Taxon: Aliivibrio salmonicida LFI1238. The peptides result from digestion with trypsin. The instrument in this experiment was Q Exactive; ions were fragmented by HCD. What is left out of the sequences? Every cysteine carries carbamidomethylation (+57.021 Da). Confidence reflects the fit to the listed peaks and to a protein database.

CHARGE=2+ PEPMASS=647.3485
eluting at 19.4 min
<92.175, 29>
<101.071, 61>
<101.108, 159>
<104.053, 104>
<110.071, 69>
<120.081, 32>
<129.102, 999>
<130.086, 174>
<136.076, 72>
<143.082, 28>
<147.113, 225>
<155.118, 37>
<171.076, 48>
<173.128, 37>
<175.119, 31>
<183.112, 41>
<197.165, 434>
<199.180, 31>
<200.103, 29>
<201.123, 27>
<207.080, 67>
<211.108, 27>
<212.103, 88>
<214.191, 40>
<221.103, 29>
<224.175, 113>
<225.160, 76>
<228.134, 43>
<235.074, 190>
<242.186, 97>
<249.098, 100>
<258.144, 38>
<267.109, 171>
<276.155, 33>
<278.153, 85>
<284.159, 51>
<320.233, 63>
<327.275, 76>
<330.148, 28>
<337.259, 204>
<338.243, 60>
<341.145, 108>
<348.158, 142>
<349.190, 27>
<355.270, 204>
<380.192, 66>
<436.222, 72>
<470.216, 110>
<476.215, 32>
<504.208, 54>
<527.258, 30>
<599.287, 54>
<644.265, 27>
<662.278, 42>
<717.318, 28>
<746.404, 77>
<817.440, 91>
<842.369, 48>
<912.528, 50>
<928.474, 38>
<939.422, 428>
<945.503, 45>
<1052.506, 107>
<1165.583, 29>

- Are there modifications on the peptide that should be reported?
  No, there is none to report.

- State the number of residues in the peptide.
  A total of 11 residues.

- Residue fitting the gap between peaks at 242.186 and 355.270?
  Taking the difference yields 113.084, in agreement with leucine or isoleucine (L/I), residue mass 113.084.

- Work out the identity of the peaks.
  129.102,y1-H2O+
939.422,y8+
147.113,y1+
337.259,b3-H2O+
355.270,b3+
130.086,y1-NH3+
101.108,a1+
224.175,b2-H2O+
470.216,y8++
341.145,internal-PNE
1052.506,y9+
104.053,imm M
242.186,b2+
212.103,internal-PN
278.153,y2+
327.275,a3+
225.160,b2-NH3+
436.222,y4+
136.076,imm Y
338.243,b3-NH3+
504.208,internal-PNEY
599.287,y5+
842.369,y7+
945.503,b8+
662.278,internal-PNEYSA
214.191,a2+
928.474,b8-NH3+
1165.583,y10+
349.190,y3+

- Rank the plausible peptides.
  - KLLPNEYSAMK 99%
Further peaks fit a co-eluting peptide: M[Oxidation]SIQAGAQTLEK/2 at m/z 646.83, with b2+ 235.074, y2+ 276.155, b3+ 348.158, b4+ 476.215, y7+ 746.404, y8+ 817.440